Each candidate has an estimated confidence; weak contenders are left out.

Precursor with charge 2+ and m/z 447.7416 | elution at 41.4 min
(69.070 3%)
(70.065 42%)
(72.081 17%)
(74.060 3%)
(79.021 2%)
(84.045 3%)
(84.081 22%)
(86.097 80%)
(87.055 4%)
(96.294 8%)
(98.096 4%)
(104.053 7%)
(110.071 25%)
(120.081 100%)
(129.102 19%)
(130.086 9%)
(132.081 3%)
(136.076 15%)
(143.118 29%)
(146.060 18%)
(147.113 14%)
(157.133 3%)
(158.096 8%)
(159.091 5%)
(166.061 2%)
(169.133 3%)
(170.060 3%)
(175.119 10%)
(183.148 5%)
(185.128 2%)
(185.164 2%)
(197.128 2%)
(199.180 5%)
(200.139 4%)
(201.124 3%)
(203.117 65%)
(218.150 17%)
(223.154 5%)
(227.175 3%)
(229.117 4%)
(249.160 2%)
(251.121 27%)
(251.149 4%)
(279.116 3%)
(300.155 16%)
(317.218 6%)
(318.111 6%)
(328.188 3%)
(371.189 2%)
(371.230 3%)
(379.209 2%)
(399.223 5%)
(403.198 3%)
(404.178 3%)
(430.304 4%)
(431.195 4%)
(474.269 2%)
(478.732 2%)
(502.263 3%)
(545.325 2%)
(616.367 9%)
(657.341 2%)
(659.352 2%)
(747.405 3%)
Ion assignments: 72.081 immonium V | 84.081 immonium K-NH3 | 86.097 immonium L/I | 104.053 immonium M | 120.081 immonium F | 129.102 y1-H2O | 130.086 y1-NH3 | 147.113 y1 | 200.139 y2-H2O | 201.124 y2-NH3 | 218.150 y2 | 229.117 internal-DL | 251.121 a2 | 279.116 b2 | 300.155 internal-ADL | 317.218 y3 | 318.111 internal-MAD | 328.188 internal-DLV | 399.223 internal-ADLV | 430.304 y4 | 431.195 internal-MADL | 545.325 y5 | 616.367 y6 | 747.405 y7
Plausible peptides:
1) FMADLVAK [99%]
Molecular formula: C41H67N9O11S; Precursor error: +0.6 ppm; Share of listed intensity explained: 55%; Organism: Escherichia coli; Measured neutral mass: 893.469 Da

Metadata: The analysed material came from Escherichia coli. For digestion, trypsin was used. Setup: Q Exactive, HCD.